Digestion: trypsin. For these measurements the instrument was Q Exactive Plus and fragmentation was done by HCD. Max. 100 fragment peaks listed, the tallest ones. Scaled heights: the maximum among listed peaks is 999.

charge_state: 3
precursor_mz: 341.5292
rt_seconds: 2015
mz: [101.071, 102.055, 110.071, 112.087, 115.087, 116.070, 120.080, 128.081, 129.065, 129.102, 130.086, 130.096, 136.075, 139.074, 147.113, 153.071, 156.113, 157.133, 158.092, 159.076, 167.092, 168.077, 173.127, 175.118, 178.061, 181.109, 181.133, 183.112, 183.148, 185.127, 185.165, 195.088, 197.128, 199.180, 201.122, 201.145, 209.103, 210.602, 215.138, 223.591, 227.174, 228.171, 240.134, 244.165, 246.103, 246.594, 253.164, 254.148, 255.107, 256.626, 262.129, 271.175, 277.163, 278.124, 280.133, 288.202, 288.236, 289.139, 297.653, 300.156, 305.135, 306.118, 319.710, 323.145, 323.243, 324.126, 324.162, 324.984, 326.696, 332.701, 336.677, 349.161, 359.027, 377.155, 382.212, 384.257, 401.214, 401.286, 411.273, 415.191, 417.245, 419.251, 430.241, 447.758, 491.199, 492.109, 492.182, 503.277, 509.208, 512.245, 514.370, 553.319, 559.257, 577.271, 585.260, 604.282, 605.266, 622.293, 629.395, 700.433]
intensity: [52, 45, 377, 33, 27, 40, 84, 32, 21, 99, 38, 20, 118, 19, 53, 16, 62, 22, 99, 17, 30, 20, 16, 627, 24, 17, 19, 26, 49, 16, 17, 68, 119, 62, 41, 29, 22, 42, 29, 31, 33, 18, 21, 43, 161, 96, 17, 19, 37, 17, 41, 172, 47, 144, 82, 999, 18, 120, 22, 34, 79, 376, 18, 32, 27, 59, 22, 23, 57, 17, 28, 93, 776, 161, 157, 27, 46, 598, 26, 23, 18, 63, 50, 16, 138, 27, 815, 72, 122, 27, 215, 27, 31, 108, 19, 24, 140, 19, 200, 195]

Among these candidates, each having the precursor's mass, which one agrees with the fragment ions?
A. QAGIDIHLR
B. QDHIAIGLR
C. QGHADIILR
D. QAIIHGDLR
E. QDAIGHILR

C; QGHADIILR. The b and y ions that match come to 3 for A, 3 for B, 13 for C, 3 for D and 6 for E.

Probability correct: 0.99
Peak assignments: 101.07 [a(1)]; 110.07 [immonium H]; 112.09 [immonium R-NH3]; 153.07 [b(3)-H2O^2+]; 158.09 [a(2)]; 167.09 [int GH-CO]; 168.08 [b(2)-H2O]; 175.12 [y(1)]; 181.11 [int HA-CO]; 195.09 [int GH]; 199.18 [int II-CO]; 201.15 [y(3)^2+]; 209.10 [int HA]; 227.17 [int II]; 246.10 [b(5)-H2O^2+]; 246.59 [b(5)-NH3^2+]; 255.11 [b(5)^2+]; 271.18 [y(2)-NH3]; 288.20 [y(2)]; 300.16 [int ADI]; 305.14 [b(3)-H2O]; 306.12 [b(3)-NH3]; 323.15 [b(3)]; 377.16 [b(4)-NH3]; 384.26 [y(3)-NH3]; 401.29 [y(3)]; 419.25 [y(7)^2+]; 447.76 [y(8)^2+]; 491.20 [b(5)-H2O]; 492.18 [b(5)-NH3]; 509.21 [b(5)]; 514.37 [y(4)]; 604.28 [b(6)-H2O]; 605.27 [b(6)-NH3]; 622.29 [b(6)]; 629.40 [y(5)]; 700.43 [y(6)]